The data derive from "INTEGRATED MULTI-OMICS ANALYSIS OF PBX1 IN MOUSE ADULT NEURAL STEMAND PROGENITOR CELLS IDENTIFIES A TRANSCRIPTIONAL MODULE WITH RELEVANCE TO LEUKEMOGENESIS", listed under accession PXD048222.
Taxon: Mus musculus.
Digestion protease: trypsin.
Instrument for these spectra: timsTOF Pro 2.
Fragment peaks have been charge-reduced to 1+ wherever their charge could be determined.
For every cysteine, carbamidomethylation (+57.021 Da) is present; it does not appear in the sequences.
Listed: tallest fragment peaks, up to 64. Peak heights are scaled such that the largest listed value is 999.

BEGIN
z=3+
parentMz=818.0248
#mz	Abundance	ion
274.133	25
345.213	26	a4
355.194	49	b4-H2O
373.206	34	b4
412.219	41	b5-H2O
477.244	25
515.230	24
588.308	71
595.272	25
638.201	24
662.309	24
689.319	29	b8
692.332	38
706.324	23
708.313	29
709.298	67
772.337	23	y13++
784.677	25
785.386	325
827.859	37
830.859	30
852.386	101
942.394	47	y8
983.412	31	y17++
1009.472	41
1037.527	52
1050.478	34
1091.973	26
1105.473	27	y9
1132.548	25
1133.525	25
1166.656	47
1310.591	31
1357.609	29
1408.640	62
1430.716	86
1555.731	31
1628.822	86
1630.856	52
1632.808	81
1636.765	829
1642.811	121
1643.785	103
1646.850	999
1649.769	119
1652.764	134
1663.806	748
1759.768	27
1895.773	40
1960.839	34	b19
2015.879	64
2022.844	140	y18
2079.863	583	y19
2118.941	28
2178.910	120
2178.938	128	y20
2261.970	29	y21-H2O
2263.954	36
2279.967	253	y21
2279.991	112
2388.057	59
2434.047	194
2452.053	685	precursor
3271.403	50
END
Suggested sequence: TATVGGAMM(diox)GSTHIYDM(ox)STVMSR 0.30 or TATVGGAMM(diox)GSTHIYDMSTVM(ox)SR 0.05
Neutral mass: 2451.053 Da